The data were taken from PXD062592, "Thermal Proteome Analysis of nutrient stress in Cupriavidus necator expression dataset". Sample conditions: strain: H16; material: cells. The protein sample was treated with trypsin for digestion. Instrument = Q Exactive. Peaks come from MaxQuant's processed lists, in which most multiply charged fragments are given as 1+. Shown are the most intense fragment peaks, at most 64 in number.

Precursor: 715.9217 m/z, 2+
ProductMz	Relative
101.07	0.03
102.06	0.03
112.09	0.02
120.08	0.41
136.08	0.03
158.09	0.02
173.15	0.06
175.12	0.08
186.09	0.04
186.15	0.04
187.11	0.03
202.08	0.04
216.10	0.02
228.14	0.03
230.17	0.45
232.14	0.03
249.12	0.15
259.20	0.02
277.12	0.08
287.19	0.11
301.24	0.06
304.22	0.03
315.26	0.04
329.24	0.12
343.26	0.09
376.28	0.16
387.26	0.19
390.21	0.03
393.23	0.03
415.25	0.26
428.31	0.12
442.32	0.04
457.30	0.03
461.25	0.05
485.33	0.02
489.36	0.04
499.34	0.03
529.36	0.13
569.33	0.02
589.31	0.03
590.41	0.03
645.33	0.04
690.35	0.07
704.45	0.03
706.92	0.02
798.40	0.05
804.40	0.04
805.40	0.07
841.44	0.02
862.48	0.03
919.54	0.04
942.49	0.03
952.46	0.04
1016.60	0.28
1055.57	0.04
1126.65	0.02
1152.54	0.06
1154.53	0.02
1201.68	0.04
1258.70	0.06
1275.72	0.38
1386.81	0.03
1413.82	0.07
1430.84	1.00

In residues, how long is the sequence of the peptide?
Residue count: 10.

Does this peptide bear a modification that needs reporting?
Yes, as follows: a TMT 6/10/11-plex tag on the N-terminus and a TMT 6/10/11-plex tag on K10.

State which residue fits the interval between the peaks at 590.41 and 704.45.
Between the peaks lies a gap of 114.04, matching asparagine (N), for which the residue mass is 114.04.

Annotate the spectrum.
376.28 [y1]; 489.36 [y2]; 590.41 [y3]; 704.45 [y4]; 919.54 [y7]; 1016.60 [y8]; 287.19 [b1]; 415.25 [b2]; 569.33 [b4]; 841.44 [b7]; 942.49 [b8]; 1055.57 [b9]; 1126.65 [y9-H2O]; 259.20 [a1]; 387.26 [a2]; 706.92 [p-H2O 2+]; 1430.84 [p]; 216.10 [int. GGT]; 101.07 [immonium Q]; 230.17 [whole tag]

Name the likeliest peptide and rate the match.
[TMT6plex]-GQPGGTNTLK[TMT6plex]
Reliability: almost certain
Alternative assignments: none

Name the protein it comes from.
Pyruvate kinase (pyk1, Q0KE55), residues 463 to 472.

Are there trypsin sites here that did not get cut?
Zero missed sites.

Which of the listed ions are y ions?
y1, y2, y3, y4, y7 and y8.

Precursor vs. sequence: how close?
The mass error is -0.4 ppm, as the calculated m/z is 715.9220.